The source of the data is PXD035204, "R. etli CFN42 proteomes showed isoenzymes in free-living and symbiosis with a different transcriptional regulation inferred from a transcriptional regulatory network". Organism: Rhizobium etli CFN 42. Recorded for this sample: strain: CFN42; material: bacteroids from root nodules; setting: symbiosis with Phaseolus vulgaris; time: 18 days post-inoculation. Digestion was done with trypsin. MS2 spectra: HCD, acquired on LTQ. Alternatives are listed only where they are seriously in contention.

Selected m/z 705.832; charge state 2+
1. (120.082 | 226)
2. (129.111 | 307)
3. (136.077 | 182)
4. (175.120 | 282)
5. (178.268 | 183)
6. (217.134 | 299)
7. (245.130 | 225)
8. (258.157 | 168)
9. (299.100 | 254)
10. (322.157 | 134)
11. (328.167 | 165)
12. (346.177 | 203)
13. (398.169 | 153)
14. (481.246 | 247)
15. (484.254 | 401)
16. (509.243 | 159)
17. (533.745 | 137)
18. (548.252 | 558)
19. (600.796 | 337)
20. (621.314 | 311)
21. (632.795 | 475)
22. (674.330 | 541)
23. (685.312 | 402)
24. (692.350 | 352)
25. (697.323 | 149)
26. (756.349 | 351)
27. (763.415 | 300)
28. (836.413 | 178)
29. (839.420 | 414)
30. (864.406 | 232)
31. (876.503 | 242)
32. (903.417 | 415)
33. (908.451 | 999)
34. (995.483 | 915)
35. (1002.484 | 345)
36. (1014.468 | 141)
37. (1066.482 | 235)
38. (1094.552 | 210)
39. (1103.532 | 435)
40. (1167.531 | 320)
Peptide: DGGSVSPSVYDTAR
Confidence: strong
Modified residues: none
Elemental formula: C58H91N17O24
Backbone bonds with an ion: 4 of 13
Organism: Rhizobium etli
Observed mass: 1409.649 Da
Order not shown by the fragments: D1-S4, P7-A13
Annotated peaks:
1. (120.082 | 226) unassigned
2. (129.111 | 307) unassigned
3. (136.077 | 182) immonium Y
4. (175.120 | 282) y1
5. (178.268 | 183) unassigned
6. (217.134 | 299) unassigned
7. (245.130 | 225) unassigned
8. (258.157 | 168) unassigned
9. (299.100 | 254) b4-H2O
10. (322.157 | 134) unassigned
11. (328.167 | 165) unassigned
12. (346.177 | 203) unassigned
13. (398.169 | 153) b5-H2O
14. (481.246 | 247) unassigned
15. (484.254 | 401) unassigned
16. (509.243 | 159) unassigned
17. (533.745 | 137) unassigned
18. (548.252 | 558) unassigned
19. (600.796 | 337) unassigned
20. (621.314 | 311) unassigned
21. (632.795 | 475) unassigned
22. (674.330 | 541) unassigned
23. (685.312 | 402) unassigned
24. (692.350 | 352) unassigned
25. (697.323 | 149) prec-NH3++
26. (756.349 | 351) unassigned
27. (763.415 | 300) unassigned
28. (836.413 | 178) unassigned
29. (839.420 | 414) unassigned
30. (864.406 | 232) unassigned
31. (876.503 | 242) unassigned
32. (903.417 | 415) unassigned
33. (908.451 | 999) y8
34. (995.483 | 915) y9
35. (1002.484 | 345) unassigned
36. (1014.468 | 141) unassigned
37. (1066.482 | 235) unassigned
38. (1094.552 | 210) y10
39. (1103.532 | 435) unassigned
40. (1167.531 | 320) unassigned
Probably mixed in: FPTYFAHPEM(ox)R (2+), giving 245.13 b2; 322.16 y2; 346.18 b3; 509.24 b4; 548.25 y4; 685.31 y5; 756.35 y6; 864.41 b7; 903.42 y7; 1066.48 y8; 1167.53 y9